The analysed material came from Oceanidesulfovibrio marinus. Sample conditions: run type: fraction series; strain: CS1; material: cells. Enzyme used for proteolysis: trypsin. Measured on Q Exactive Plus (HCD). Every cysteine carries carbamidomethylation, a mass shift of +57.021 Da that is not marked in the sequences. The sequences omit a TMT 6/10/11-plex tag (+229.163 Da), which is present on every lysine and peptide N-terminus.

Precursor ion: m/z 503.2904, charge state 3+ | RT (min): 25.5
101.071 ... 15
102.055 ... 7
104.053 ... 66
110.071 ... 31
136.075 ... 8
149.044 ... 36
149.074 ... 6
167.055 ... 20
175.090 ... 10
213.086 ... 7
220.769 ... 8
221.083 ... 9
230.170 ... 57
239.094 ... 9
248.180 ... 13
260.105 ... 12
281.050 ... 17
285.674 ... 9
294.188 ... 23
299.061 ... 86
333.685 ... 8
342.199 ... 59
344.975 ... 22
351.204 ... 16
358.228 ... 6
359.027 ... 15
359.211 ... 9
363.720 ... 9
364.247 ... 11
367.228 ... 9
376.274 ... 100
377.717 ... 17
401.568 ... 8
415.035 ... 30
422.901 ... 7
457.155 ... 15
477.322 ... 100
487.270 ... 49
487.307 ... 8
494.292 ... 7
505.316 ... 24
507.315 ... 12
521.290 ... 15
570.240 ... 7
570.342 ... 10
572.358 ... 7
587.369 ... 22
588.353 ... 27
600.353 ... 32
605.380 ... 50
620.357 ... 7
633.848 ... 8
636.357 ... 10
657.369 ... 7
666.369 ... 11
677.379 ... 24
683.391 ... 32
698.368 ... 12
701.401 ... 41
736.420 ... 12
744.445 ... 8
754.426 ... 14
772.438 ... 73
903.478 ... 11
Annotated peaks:
- y1, 376.274
- y2, 477.322
- y3, 605.380
- y4, 736.420
- b1, 359.211
- b2, 487.270
- b3, 600.353
- b4, 701.401
- b5, 772.438
- b6, 903.478
- y3-H2O, 587.369
- y3-NH3, 588.353
- y3-H2O²⁺, 294.188
- b4-H2O, 683.391
- b5-H2O, 754.426
- a3, 572.358
- a5, 744.445
- int(MQ), 260.105
- imm Q, 101.071
- imm E, 102.055
- imm M, 104.053
- tag ion, 230.170
Matches:
1. EQLTAMQTK, probability 99%
Mass error: +0.8 ppm
Explained intensity: 54%
Cleavages seen: 8 of 8
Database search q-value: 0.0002
Precursor neutral mass: 1506.849 Da
Residues the ladder does not order: none